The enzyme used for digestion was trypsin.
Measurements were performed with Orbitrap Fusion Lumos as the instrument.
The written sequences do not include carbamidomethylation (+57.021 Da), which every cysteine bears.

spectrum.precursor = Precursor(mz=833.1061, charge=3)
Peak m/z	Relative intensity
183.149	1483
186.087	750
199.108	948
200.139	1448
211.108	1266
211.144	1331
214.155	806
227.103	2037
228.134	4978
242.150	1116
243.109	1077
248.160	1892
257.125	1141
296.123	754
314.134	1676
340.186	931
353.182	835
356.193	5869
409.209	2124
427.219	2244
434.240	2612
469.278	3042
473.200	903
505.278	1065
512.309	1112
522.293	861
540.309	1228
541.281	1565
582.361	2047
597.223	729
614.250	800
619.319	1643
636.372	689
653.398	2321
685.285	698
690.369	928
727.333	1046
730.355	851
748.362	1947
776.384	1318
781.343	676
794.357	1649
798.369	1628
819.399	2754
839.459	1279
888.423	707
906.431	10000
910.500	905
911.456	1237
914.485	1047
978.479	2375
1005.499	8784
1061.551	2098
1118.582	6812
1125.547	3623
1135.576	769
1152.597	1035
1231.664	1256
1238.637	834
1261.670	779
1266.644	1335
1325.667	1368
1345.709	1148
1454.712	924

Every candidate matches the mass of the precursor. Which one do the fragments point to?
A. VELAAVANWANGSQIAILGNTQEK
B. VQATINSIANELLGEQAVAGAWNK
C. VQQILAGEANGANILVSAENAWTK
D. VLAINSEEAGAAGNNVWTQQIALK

Option: C; peptide: VQQILAGEANGANILVSAENAWTK. b and y ion matches: 0 for A, 2 for B, 20 for C and 0 for D.

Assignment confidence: 0.99
Fragment assignments:
- 906.431: y8
- 1005.499: y9
- 1118.582: y10
- 356.193: b3
- 228.134: b2
- 469.278: b4
- 819.399: y7
- 434.240: y3
- 653.398: b6
- 582.361: b5
- 748.362: y6
- 248.160: y2
- 619.319: y5
- 200.139: a2
- 1266.644: b13
- 839.459: b8
- 211.108: b2-NH3
- 1231.664: y11
- 1345.709: y12
- 257.125: int(QQ)
- 242.150: int(QI)
- 243.109: int(ANG)
- 505.278: y4
- 1152.597: b12
- 910.500: b9
- 730.355: y6-H2O
- 214.155: int(QI-CO)
- 186.087: int(AN)
- 888.423: y8-H2O
- 636.372: b6-NH3
Looks chimeric with: LPESIFAIEEM[+15.9949]LEK (2+), giving b2 211.144, b3 340.186, b4 427.219, y6 794.357, y8 978.479, y9 1125.547, y10 1238.637, y11 1325.667, y12 1454.712